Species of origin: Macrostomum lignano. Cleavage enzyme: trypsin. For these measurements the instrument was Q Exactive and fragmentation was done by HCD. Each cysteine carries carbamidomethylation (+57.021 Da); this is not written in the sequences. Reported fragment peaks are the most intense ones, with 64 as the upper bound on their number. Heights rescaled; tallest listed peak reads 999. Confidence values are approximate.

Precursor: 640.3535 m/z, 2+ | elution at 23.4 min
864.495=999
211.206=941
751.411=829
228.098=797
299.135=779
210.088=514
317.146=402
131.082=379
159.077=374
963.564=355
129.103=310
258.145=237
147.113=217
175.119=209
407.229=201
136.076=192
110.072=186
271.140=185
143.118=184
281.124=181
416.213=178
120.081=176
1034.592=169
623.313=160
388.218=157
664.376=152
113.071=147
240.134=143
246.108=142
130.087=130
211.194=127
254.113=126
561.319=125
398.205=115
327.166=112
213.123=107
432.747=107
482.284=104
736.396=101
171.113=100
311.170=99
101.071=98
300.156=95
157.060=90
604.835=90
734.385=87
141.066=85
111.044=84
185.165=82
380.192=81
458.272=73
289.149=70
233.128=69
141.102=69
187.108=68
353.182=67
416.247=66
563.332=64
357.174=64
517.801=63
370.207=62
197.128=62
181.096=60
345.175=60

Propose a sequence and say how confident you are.
ASSAVLSTRPYK
Confidence: 99%

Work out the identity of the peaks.
129.103 [y1-H2O]; 130.087 [y1-NH3]; 131.082 [a2]; 136.076 [imm(Y)]; 141.066 [b2-H2O]; 143.118 [int AV-CO]; 147.113 [y1]; 159.077 [b2]; 171.113 [int AV]; 228.098 [b3-H2O]; 240.134 [int SAV-H2O]; 246.108 [b3]; 258.145 [int SAV]; 289.149 [a4]; 299.135 [b4-H2O]; 317.146 [b4]; 345.175 [int SSAV]; 388.218 [a5]; 398.205 [b5-H2O]; 407.229 [y3]; 416.213 [b5]; 432.747 [y7++]; 458.272 [int LSTR]; 482.284 [y8++]; 517.801 [y9++]; 561.319 [y10++]; 563.332 [y4]; 604.835 [y11++]; 664.376 [y5]; 734.385 [y6-NH3]; 751.411 [y6]; 864.495 [y7]; 963.564 [y8]; 1034.592 [y9]

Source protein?
Pyruvate dehydrogenase E1 component subunit alpha (A0A1I8HX36), residues 207 to 218; the same sequence is also encoded elsewhere (other genes: 1).

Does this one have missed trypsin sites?
It has none.

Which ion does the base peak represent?
The identity of the m/z 864.495 peak is y7: the last 7 residues (LSTRPYK), charge 1+.

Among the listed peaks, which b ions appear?
b2, b3, b4 and b5.